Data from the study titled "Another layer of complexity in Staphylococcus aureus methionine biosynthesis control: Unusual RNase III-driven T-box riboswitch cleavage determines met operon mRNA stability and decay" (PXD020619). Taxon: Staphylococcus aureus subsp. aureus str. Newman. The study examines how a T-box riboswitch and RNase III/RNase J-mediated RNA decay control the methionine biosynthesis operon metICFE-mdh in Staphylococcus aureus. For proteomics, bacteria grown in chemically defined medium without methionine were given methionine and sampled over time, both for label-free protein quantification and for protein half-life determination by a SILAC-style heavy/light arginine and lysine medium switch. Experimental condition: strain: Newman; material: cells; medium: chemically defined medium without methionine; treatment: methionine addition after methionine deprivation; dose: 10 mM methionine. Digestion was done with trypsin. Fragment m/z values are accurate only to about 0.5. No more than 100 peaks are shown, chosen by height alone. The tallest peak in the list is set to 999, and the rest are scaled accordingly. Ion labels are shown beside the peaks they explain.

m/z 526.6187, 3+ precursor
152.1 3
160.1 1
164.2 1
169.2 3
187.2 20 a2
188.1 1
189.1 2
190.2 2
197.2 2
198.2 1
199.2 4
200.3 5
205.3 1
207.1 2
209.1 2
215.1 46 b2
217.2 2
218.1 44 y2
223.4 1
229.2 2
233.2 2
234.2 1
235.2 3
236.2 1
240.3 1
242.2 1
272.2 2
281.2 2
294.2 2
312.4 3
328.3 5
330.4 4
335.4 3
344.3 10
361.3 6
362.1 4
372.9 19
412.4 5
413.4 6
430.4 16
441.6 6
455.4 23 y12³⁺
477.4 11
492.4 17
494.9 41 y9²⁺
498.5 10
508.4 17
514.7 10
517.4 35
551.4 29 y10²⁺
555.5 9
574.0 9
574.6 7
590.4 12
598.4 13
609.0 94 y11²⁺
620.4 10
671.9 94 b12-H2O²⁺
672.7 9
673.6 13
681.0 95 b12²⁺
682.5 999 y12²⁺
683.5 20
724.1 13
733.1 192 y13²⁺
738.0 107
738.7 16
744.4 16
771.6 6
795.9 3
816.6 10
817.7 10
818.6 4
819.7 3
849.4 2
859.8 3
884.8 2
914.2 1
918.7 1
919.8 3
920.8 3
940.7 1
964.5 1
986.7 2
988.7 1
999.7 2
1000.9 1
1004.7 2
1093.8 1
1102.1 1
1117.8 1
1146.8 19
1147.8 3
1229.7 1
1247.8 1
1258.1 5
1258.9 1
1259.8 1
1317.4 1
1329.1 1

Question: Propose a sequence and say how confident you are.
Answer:
1. LTFDIEDGIIKDAK 99%

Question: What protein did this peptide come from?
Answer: Nitrogen fixation protein NifU homolog (nifU, A0A0H3K7P3), residues 47 to 60.

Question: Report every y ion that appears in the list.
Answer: y2, y9, y10, y11, y12 and y13.

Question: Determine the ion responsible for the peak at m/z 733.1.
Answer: For m/z 733.1, the assignment is y13²⁺: the last 13 residues (TFDIEDGIIKDAK), charge 2+.